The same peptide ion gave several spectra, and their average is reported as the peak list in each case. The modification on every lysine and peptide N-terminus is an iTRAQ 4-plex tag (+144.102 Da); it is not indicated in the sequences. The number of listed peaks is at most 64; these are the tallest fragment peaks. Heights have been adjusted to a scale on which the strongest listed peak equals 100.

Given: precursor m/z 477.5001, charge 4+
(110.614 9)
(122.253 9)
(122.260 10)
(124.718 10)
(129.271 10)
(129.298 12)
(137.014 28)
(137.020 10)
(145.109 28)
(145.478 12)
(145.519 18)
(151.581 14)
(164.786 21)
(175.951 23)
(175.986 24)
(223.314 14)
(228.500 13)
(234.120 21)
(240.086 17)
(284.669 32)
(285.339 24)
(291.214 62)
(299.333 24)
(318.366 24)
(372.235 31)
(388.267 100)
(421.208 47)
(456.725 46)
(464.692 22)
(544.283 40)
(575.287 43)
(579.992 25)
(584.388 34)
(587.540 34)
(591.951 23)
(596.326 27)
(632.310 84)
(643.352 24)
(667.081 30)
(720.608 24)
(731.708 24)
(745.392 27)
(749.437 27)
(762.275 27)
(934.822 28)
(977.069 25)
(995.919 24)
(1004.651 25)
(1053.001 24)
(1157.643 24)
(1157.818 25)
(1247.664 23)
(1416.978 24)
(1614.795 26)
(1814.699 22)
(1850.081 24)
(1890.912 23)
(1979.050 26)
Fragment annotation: [(145.109, "cleaved tag"), (372.235, "b2"), (421.208, "b6^2"), (456.725, "b7^2"), (575.287, "y5"), (596.326, "b4"), (632.310, "y6"), (745.392, "y7")]
Call: LNSHMNALHLGSQANR (confidence 90%)
Modified residues: only the fixed ones; Formula: C76[13C]3H131N28[15N]O24S; Share of listed intensity explained: 21%; Bonds covered: 7 of 15; Order not fixed by the main ion series: L1-N2, S3-H4, M5-N6, L8-H9, S12-R16

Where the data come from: The sample was prepared from Plasmodium falciparum. These are HCD spectra.